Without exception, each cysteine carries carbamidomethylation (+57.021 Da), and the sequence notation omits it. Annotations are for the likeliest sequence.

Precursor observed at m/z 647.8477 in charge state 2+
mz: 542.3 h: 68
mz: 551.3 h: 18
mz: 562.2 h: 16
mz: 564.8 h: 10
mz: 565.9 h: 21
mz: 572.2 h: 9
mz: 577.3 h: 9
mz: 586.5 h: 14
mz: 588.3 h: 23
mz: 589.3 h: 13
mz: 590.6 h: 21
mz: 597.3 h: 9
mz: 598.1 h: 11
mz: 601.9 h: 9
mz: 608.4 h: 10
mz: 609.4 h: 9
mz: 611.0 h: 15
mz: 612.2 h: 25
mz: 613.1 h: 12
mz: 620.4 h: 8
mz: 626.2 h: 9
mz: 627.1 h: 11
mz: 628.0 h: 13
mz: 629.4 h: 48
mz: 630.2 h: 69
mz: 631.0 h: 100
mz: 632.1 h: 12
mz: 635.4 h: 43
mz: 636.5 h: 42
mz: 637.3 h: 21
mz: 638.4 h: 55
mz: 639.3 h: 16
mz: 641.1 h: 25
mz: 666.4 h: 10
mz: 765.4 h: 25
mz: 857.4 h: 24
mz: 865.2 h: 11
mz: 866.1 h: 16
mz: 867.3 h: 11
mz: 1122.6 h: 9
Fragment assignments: y4+ 551.3, b6+ 629.4, parent-H2O++ 638.4, y5+ 666.4, y6+ 765.4, y9+ 1122.6
Top candidate: TADEIVDYIKK, high
Modified residues: none; Molecular formula: C58H95N13O20; Calculated mass: 1293.6816 Da; Precursor mass error: -0.6 ppm; Intensity explained: 18%; Bonds covered: 4 of 10; Order not fixed by the main ion series: T1-A2, D3-I5, Y8-K11

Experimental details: The digestion used trypsin. Fragmentation technique: CID. Fragment m/z values are accurate only to about 0.5.